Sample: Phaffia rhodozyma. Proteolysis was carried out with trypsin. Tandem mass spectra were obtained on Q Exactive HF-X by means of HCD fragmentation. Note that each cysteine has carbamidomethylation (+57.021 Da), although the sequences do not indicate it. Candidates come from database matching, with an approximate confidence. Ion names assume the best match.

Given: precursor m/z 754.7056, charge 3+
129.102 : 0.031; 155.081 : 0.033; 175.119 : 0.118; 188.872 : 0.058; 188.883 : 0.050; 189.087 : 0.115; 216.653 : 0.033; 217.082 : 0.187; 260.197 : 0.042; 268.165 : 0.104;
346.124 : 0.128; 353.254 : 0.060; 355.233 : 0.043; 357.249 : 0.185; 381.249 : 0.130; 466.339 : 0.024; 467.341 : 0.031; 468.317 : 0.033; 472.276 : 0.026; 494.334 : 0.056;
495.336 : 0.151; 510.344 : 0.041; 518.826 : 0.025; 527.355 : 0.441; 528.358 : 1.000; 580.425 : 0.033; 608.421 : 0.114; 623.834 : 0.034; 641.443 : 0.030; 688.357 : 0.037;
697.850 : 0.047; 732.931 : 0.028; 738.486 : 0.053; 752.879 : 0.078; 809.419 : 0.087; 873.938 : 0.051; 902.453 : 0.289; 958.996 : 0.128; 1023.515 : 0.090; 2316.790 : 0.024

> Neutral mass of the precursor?
Computed: 2261.095 Da. Method: (m/z − 1.00728) × 3.

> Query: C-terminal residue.
R, that is, arginine.

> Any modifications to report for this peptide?
Yes. Mods: a diglycine remnant of ubiquitin on K13.

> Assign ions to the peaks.
902.453 is y14²⁺; 217.082 is b2; 346.124 is b3; 958.996 is y15²⁺; 175.119 is y1; 189.087 is a2; 1023.515 is y16²⁺; 809.419 is y12²⁺; 752.879 is y11²⁺; 873.938 is y13²⁺; 688.357 is y10²⁺; 623.834 is y9²⁺

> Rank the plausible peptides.
* SEELGELEEYGEK[+114.0429]RPINR - almost certain

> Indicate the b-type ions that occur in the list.
b2 and b3.

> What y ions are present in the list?
y1, y9, y10, y11, y12, y13, y14, y15 and y16.

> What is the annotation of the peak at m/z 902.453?
The ion y14²⁺ gives the peak at m/z 902.453; it corresponds to the last 14 residues (GELEEYGEKRPINR), charge 2+.

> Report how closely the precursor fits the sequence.
Using the theoretical m/z of 754.7047, one obtains an error of +1.1 ppm.